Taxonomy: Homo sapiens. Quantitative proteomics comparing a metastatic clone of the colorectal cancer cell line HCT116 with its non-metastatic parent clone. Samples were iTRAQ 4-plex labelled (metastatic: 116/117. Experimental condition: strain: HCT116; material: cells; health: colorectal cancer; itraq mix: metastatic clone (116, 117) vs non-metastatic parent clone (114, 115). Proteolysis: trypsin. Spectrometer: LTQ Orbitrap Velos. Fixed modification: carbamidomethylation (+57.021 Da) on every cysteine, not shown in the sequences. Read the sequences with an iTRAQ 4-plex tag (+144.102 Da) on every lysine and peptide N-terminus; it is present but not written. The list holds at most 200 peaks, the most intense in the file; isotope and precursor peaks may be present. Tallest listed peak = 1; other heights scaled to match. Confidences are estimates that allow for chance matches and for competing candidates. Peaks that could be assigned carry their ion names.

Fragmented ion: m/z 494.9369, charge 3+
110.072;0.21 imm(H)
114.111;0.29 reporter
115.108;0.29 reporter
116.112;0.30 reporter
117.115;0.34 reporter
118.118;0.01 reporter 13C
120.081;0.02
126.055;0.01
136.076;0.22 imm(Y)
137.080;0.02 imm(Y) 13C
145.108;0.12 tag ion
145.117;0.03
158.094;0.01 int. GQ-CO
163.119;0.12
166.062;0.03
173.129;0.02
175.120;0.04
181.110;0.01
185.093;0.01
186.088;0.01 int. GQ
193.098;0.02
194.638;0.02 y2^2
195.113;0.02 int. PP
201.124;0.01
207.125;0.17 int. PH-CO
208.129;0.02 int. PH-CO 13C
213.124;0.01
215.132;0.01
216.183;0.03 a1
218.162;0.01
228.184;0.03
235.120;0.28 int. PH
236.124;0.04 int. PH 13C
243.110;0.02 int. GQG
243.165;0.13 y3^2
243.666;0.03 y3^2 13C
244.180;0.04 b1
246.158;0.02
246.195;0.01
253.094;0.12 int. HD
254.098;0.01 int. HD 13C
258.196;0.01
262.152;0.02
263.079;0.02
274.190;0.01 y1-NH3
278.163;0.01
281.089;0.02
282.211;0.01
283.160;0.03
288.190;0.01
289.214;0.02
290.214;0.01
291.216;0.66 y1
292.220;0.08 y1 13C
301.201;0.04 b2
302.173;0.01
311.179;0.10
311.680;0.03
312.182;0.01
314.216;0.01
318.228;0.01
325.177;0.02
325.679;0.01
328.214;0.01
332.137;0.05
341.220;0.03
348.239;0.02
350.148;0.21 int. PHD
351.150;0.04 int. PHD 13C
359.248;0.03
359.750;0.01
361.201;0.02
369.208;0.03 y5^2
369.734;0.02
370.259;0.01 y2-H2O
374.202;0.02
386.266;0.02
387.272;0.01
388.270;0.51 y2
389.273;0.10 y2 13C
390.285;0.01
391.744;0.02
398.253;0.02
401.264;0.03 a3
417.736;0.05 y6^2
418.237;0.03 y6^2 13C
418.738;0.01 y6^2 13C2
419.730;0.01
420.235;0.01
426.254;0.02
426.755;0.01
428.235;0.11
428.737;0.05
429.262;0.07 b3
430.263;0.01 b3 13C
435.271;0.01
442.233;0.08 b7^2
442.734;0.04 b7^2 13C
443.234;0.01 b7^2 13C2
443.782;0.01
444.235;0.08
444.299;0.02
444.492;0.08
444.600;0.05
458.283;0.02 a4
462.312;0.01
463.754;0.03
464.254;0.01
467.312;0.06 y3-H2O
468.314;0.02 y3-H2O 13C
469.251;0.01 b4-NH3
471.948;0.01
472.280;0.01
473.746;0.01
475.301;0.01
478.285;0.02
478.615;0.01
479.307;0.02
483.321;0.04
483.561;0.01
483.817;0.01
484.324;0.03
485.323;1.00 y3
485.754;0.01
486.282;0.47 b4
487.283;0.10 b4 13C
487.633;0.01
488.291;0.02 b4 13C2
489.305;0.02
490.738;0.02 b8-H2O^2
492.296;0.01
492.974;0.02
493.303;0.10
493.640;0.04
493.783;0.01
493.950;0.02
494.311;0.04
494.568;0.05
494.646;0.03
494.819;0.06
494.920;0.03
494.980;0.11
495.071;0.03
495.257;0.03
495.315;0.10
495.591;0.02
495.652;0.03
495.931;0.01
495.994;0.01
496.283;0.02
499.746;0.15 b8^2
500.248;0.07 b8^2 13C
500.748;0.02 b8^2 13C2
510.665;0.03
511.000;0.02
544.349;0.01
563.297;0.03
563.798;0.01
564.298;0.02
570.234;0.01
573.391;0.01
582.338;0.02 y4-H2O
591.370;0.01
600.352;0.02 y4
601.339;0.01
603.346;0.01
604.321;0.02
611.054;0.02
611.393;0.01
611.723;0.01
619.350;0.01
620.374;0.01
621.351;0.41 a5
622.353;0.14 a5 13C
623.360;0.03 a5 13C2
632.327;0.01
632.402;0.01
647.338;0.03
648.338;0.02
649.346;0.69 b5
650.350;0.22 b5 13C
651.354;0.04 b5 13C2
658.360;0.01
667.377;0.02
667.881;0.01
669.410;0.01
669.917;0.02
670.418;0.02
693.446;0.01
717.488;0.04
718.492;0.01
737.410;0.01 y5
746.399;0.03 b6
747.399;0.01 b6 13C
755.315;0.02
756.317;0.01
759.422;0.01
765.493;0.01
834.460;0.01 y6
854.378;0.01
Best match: VGQGYPHDPPK (confidence 0.99)
Modified residues: only the fixed ones
Molecular formula: C62[13C]6H103N17[15N]2O18
Calculated mass: 1481.7870 Da
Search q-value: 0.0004
Source protein: NEDD8-conjugating enzyme Ubc12 (UBE2M, P61081)
Protein positions: 82-92
Organism: Homo sapiens